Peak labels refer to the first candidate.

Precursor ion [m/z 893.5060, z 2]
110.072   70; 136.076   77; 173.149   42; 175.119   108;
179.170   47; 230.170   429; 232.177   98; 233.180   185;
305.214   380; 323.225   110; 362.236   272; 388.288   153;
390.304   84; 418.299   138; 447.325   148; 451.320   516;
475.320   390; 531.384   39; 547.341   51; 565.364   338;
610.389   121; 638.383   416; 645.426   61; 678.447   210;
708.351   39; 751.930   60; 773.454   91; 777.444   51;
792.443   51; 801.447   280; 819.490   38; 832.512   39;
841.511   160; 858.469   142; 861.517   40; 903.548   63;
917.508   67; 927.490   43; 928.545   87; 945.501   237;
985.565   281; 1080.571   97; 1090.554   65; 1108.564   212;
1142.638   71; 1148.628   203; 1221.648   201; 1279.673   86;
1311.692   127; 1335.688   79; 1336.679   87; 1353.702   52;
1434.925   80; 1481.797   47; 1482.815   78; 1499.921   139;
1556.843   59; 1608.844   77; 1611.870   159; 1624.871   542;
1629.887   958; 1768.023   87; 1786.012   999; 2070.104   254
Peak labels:
- immonium Y, 136.08
- intact tag, 305.21
- b1+, 362.24
- a2+, 447.33
- y1+, 451.32
- b2+, 475.32
- y2+, 565.36
- a3+, 610.39
- b3+, 638.38
- y3+, 678.45
- a4+, 773.45
- b4+, 801.45
- y4+, 841.51
- b5+, 858.47
- a6+, 917.51
- b6-H2O+, 927.49
- y5+, 928.55
- b6+, 945.50
- y6+, 985.57
- a7+, 1080.57
- b7-H2O+, 1090.55
- b7+, 1108.56
- y7+, 1148.63
- b8+, 1221.65
- y8+, 1311.69
- b9+, 1335.69
- p+, 1786.01
Putative IDs:
1. (tmtpro)-GLYYGSYLNK(tmtpro)	confident
PTMs: a TMTpro tag on the N-terminus and a TMTpro tag on K10
Chemical formula: C72[13C]14H130N14[15N]4O22
Monoisotopic mass: 1784.9958 Da
Mass error: +0.9 ppm
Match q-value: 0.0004
Measured neutral mass: 1784.997 Da
Residues whose order the peaks leave open: none

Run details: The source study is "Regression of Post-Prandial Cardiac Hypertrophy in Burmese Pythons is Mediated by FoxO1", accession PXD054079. Organism(s): Python bivittatus. Recorded for this sample: material: heart ventricle tissue; mixed: pooled feeding timepoints (TMT multiplex). Proteins were digested with trypsin. MS instrument: Q Exactive HF-X. Fragment peaks have been charge-reduced to 1+ wherever their charge could be determined.